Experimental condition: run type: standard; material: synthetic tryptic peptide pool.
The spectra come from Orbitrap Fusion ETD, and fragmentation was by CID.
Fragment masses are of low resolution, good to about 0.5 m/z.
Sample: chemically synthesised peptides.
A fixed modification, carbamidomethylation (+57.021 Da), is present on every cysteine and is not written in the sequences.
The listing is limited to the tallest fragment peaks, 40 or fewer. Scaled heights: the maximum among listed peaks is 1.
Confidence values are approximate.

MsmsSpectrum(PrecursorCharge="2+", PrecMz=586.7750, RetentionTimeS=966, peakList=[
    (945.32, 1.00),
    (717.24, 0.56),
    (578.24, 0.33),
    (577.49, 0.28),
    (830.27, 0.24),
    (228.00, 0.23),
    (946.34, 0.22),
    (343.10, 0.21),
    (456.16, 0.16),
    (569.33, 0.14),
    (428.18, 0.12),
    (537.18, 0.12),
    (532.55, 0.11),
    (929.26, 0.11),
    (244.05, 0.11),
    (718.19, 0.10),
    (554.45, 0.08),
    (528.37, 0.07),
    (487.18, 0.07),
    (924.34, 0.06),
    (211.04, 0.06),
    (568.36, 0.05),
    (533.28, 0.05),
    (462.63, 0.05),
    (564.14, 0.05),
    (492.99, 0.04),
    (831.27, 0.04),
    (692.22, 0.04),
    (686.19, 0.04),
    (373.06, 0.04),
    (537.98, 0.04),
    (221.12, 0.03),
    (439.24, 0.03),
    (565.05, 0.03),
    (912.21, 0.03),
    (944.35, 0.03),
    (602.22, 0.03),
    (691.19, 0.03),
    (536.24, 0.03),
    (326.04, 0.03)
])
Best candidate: VQDIN[+0.9840]DNEPK, probability 0.99
Modified residues: deamidation on N5
Chemical formula: C48H77N13O21
Calculated mass: 1171.5357 Da
Mass error: -0.2 ppm
Matched intensity: 75%
Bonds covered: 8 of 9
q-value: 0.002
Measured neutral mass: 1171.535 Da
Marked peaks: 244.05: y2, 373.06: y3, 487.18: y4, 602.22: y5, 717.24: y6, 830.27: y7, 945.32: y8, 537.18: y9++, 228.00: b2, 343.10: b3, 456.16: b4, 686.19: b6, 929.26: b8, 211.04: b2-NH3, 326.04: b3-NH3, 439.24: b4-NH3, 912.21: b8-NH3, 428.18: a4, 577.49: prec-H2O++, 718.19: y6 isotope, 831.27: y7 isotope, 946.34: y8 isotope